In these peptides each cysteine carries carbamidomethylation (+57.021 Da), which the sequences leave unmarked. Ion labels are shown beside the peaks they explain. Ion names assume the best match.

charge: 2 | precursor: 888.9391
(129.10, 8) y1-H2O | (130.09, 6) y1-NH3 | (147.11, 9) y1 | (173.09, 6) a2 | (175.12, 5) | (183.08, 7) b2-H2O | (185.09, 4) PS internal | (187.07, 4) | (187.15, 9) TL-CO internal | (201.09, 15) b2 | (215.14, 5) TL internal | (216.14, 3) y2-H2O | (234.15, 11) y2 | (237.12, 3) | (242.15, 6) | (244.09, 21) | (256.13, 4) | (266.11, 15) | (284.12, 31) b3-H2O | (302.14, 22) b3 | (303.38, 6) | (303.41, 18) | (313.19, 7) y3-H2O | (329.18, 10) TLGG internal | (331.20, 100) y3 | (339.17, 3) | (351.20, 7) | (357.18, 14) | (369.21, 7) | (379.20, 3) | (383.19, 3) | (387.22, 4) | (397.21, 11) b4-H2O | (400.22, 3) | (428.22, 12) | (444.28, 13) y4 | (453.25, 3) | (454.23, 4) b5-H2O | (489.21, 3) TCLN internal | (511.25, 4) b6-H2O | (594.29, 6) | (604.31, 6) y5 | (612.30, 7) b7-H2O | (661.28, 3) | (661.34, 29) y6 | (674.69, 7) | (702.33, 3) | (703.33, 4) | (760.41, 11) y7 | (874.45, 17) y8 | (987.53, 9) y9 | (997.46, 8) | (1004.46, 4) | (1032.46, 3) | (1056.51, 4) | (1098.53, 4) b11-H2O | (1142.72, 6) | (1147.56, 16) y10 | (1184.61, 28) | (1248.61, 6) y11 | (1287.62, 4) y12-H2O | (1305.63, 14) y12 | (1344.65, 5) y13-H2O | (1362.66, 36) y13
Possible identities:
* EATLGGTCLNVGCIPSK, 0.99
Monoisotopic mass: 1775.8546 Da
Precursor error: +5.1 ppm
Share of listed intensity explained: 68%
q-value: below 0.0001
Taxon: Drosophila melanogaster
Precursor neutral mass: 1775.864 Da

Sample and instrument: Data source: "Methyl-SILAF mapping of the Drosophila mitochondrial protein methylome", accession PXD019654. Origin (species): Drosophila melanogaster. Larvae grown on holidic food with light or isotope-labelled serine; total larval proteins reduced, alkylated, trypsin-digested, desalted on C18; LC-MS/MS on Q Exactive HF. The proteins underwent trypsin digestion. Which fragmentation method? HCD.